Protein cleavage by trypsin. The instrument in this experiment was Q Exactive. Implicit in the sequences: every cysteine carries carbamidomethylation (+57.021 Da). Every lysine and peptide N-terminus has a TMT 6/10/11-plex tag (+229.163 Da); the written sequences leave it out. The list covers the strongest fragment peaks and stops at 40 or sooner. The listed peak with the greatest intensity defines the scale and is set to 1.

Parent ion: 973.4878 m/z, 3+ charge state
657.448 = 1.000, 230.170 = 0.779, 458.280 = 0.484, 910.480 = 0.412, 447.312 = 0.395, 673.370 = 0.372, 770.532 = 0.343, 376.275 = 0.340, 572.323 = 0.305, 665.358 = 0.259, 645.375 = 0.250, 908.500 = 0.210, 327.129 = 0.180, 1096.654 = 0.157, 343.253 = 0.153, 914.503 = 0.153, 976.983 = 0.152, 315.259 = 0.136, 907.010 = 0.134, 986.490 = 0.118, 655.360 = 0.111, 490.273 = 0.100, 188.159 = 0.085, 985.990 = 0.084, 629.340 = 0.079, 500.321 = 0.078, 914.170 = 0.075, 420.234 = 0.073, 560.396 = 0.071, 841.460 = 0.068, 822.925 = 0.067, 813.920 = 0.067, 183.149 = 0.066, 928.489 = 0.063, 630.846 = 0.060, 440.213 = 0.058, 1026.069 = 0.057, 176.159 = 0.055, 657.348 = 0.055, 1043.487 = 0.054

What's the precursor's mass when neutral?
2917.442 Da; that is (m/z − 1.00728) times 3.

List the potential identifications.
LDNTPAS[Phospho]PPRS[Phospho]PAEPNDIPIAK
Assignment confidence: secure, 99%

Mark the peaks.
657.448 = y4; 230.170 = tag ion; 458.280 = b2; 910.480 = b7-H3PO4; 447.312 = y2; 673.370 = b4; 770.532 = y5; 376.275 = y1; 572.323 = b3; 645.375 = a4; 327.129 = int. PND; 1096.654 = y8; 343.253 = b1; 315.259 = a1; 907.010 = y15-H3PO4++; 655.360 = b4-H2O; 560.396 = y3; 841.460 = b6; 630.846 = b10-H3PO4++; 440.213 = int. PNDI

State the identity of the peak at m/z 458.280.
The ion at m/z 458.280 is b2, corresponding to the first 2 residues (LD), charge 1+.

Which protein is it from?
Transforming acidic coiled-coil-containing protein 2 (TACC2, O95359), residues 2311 to 2332.

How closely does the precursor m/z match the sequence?
The theoretical m/z is 973.4871, which gives an error of +0.8 ppm.